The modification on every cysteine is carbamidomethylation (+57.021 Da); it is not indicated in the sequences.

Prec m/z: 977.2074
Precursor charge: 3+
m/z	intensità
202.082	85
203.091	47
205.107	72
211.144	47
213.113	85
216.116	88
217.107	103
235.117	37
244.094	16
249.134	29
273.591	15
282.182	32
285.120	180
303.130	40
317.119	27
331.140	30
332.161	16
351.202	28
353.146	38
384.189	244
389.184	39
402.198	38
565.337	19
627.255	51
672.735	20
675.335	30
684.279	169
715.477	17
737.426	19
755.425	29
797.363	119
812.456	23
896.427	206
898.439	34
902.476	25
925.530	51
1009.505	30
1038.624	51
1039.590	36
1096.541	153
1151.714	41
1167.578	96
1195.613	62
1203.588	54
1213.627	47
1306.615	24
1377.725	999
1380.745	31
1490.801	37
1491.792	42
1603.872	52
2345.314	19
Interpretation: NSTVPSSVLTAVGLLLPIASIVIGECYR (secure, 99%)
PTMs: only the fixed ones
Elemental formula: C131H221N33O40S
Matched intensity: 70%
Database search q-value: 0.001
Protein match: Phospholipid phosphatase 3 (plpp3, A0A8M1RMU0)
Neutral mass: 2928.600 Da
Interpreted peaks: 202.082 is b2+ | 211.144 is internal LP | 282.182 is internal PIA | 285.120 is b3-H2O+ | 303.130 is b3+ | 384.189 is b4-H2O+ | 402.198 is b4+ | 627.255 is y4+ | 684.279 is y5+ | 797.363 is y6+ | 896.427 is y7+ | 1009.505 is y8+ | 1096.541 is y9+ | 1167.578 is y10+ | 1195.613 is b13-H2O+ | 1213.627 is b13+ | 1377.725 is y12+ | 1490.801 is y13+ | 1491.792 is y13+ isotope | 1603.872 is y14+

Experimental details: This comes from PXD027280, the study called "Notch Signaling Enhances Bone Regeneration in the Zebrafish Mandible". The origin of the sample is Danio rerio. Experimental condition: material: regenerating mandible tissue. Enzyme: trypsin. The instrument was Q Exactive HF. Fragments with a clear isotope pattern were recalculated as singly charged ions.